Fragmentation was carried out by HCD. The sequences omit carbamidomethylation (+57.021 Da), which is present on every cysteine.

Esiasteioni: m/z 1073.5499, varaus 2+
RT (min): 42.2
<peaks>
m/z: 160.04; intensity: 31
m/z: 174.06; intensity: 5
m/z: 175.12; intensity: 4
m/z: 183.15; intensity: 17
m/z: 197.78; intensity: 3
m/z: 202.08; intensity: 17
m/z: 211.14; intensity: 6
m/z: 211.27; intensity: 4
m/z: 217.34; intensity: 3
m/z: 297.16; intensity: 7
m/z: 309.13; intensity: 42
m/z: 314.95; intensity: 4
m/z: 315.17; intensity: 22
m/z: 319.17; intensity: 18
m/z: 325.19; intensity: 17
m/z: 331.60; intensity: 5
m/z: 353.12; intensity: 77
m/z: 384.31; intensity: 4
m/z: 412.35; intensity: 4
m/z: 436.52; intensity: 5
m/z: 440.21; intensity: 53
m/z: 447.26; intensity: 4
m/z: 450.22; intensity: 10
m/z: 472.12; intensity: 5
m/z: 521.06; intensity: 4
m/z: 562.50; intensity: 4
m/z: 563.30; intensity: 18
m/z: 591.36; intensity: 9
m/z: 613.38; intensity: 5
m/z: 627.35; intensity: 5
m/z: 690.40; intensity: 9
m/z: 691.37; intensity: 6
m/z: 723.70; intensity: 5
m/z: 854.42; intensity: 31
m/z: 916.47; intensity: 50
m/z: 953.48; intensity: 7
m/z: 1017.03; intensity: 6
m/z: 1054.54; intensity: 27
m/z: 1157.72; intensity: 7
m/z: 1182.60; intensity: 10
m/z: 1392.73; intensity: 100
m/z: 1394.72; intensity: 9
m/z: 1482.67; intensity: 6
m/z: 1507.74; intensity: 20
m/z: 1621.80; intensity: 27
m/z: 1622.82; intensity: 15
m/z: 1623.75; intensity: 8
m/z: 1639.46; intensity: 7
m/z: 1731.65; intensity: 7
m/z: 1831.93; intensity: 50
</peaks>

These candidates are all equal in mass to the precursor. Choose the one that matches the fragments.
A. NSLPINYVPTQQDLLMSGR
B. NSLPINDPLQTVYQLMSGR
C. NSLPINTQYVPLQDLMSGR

Pick B, NSLPINDPLQTVYQLMSGR.

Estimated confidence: near certain, 99%
Peak annotations: y1 175.12, y3 319.17, y4 450.22, y5 563.30, y7 854.42, y8 953.48, y9 1054.54, y10 1182.60, y12 1392.73, y13 1507.74, y14 1621.80, y16 1831.93, y16 2+ 916.47, b2 202.08, b3 315.17, b3-H2O 297.16, internal LP-CO 183.15, internal LP 211.14, internal PIN 325.19, internal PIND 440.21